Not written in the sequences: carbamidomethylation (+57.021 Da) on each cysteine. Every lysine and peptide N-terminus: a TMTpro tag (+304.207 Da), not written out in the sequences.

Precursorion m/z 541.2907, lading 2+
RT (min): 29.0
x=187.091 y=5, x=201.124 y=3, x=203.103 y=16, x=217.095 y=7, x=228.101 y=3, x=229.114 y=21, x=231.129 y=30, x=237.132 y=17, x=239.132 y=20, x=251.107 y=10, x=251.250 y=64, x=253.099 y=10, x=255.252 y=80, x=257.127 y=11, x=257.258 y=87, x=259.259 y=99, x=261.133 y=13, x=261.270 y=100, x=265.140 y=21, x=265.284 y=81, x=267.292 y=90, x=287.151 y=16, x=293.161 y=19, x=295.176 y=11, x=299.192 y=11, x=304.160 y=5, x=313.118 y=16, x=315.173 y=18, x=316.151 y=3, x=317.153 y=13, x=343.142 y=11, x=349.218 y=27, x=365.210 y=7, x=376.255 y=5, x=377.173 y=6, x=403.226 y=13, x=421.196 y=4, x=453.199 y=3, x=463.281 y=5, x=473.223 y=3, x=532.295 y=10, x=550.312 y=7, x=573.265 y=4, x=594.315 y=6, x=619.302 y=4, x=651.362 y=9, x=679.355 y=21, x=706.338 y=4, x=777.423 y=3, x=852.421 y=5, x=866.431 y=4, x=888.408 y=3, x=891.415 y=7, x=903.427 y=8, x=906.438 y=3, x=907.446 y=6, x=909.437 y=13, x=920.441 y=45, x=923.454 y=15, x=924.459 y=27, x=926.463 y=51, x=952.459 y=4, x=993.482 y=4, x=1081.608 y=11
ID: ASSEVER
Match confidence: fairly high, 90%
Mods: only the fixed ones; Molecular formula: C38[13C]7H77N11[15N]2O17; Mass error: -6.2 ppm; Intensity explained: 5%; Bonds covered: 5 of 6; Precursor neutral mass: 1080.567 Da; Order not fixed by the main ion series: E6-R7
Fragment ions: 304.160 -> y2; 403.226 -> y3; 619.302 -> y5; 706.338 -> y6; 463.281 -> b2; 550.312 -> b3; 679.355 -> b4; 651.362 -> a4

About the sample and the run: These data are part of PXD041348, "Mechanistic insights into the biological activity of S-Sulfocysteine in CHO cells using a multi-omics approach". The sample comes from Cricetulus griseus. Recorded for this sample: run type: fraction series; strain: CHO-K1 GS; material: cells; extract: tryptic peptides, high pH reversed-phase fraction; fraction: fraction 1. Digestion of the proteins employed trypsin. Spectra were acquired on timsTOF Pro.